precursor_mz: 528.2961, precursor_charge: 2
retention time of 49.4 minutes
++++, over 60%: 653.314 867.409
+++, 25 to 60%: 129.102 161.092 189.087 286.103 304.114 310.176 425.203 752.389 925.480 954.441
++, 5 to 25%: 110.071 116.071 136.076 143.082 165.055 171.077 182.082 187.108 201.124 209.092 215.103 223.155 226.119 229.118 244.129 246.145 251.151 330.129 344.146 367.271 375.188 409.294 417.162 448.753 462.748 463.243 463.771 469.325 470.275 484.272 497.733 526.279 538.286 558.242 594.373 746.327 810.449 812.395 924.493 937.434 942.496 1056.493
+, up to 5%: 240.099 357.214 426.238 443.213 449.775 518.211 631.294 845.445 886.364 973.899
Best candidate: IPRQVSENL
Confidence in the match: highly likely
Mass error: +0.5 ppm | Intensity explained: 13% | Bond coverage: 6 of 8 | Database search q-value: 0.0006 | Source protein: Breast cancer anti-estrogen resistance protein 3 (BCAR3, O75815) | Observed mass: 1054.578 Da | Residues the ladder does not order: R3-V5
Explained peaks: 229.118 -> y2-NH3, 246.145 -> y2, 375.188 -> y3, 462.748 -> b8++, 463.243 -> y8-NH3++, 594.373 -> b5, 810.449 -> b7, 845.445 -> y7, 924.493 -> b8, 925.480 -> y8-NH3, 942.496 -> y8
Likely interfering peptide: TSDVDLDKY (2+, m/z 528.25): 182.082 -> y1, 189.087 -> b2, 304.114 -> b3, 310.176 -> y2, 425.203 -> y3, 518.211 -> b5, 538.286 -> y4, 631.294 -> b6, 653.314 -> y5, 867.409 -> y7, 954.441 -> y8

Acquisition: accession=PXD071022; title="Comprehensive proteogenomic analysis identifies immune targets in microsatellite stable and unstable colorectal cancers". The biological source of the sample is Homo sapiens. Digestion: none; peptides measured without protease treatment. The measurements were made on Orbitrap Ascend.